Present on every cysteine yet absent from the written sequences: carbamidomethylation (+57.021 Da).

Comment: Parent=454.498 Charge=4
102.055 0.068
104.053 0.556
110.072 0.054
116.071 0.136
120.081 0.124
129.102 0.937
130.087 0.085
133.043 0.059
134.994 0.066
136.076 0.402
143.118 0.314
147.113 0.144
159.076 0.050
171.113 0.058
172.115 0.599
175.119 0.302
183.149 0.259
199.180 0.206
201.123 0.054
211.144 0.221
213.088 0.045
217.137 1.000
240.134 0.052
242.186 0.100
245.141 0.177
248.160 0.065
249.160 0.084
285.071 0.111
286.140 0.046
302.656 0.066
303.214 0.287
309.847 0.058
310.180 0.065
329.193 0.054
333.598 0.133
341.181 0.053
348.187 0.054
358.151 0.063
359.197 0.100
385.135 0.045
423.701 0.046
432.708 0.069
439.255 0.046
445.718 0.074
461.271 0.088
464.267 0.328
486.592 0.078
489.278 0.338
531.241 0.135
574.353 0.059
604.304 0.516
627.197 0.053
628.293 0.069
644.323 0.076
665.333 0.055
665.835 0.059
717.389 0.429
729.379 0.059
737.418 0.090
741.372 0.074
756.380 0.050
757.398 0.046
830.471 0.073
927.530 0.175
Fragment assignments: y1+ 175.119, y2+ 303.214, y4+ 489.278, y4++ 245.141, y5+ 604.304, y5++ 302.656, y6+ 717.389, y6++ 359.197, y7+ 830.471, y8+ 927.530, y8++ 464.267, y8+++ 309.847, y9+++ 348.187, y12++ 665.333, y13++ 729.379, y13+++ 486.592, a2+ 217.137, int. GT 159.076, int. PL-CO 183.149, int. PL 211.144, int. DP 213.088, int. IK 242.186, int. LDG 286.140, int. DPLL 439.255, imm. E 102.055, imm. M 104.053, y8+++ isotope 310.180, y12++ isotope 665.835
Proposed sequence: MIIKEGTDPLLDGEKR 99%
Formula: C78H135N21O26S
Monoisotopic mass: 1813.9608 Da
Explained intensity: 54%
Bonds covered: 10 of 15
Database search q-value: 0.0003
From protein: Complement C3 isoform X1 (LOC106564830, A0A1S3L7F1)
Taxon: Salmo salar
Stretches of unproven order: M1-I3, E5-T7, G13-E14

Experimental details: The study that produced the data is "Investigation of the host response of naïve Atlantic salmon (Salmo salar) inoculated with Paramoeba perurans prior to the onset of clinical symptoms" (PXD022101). The biological source of the sample is Salmo salar. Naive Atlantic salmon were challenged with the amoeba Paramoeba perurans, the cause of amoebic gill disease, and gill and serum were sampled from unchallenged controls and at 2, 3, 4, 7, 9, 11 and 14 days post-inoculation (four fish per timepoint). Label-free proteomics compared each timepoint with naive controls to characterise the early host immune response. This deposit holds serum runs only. Sample conditions: material: blood serum. Proteins were digested with trypsin. Instrument: Q Exactive; fragmentation: HCD.